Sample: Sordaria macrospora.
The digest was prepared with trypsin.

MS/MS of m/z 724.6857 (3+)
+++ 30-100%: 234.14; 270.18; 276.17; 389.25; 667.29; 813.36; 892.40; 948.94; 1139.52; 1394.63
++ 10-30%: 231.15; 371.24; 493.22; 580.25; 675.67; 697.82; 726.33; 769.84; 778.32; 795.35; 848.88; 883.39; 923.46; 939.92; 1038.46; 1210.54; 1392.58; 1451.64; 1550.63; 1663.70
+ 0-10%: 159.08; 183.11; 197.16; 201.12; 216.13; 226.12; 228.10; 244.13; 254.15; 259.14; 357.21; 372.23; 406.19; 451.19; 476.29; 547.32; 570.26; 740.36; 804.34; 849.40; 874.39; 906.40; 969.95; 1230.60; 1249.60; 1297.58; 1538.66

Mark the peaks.
y2: 234.14
y4: 406.19
y5: 493.22
y6: 580.25
y7: 667.29
y8: 795.35
y10: 1038.46
y11: 1139.52
y11++: 570.26
y12: 1210.54
y13: 1297.58
y14: 1394.63
y14++: 697.82
y15: 1451.64
y15++: 726.33
y16++: 769.84
y17++: 813.36
y18++: 848.88
y19++: 892.40
y20++: 948.94
b2: 276.17
b3: 389.25
b4: 476.29
b5: 547.32
b13: 1249.60
b20++: 969.95
y2-H2O: 216.13
y8-NH3: 778.32
y19-H2O++: 883.39
y20-H2O++: 939.92
b2-NH3: 259.14
b3-H2O: 371.24
b3-NH3: 372.23
internal SA: 159.08
internal LS-H2O: 183.11
internal LS: 201.12
internal DK: 244.13

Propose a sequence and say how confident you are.
FKLSASSGPSATDKQSSSGDSK, probability 99%

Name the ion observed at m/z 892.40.
m/z 892.40 = y19++; the last 19 residues (SASSGPSATDKQSSSGDSK), charge 2+.

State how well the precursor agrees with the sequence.
The error is +0.5 ppm, given a calculated m/z of 724.6853.

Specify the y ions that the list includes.
y2, y4, y5, y6, y7, y8, y10, y11, y12, y13, y14, y15, y16, y17, y18, y19 and y20.

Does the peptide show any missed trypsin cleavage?
2 skipped, after K2 and K14.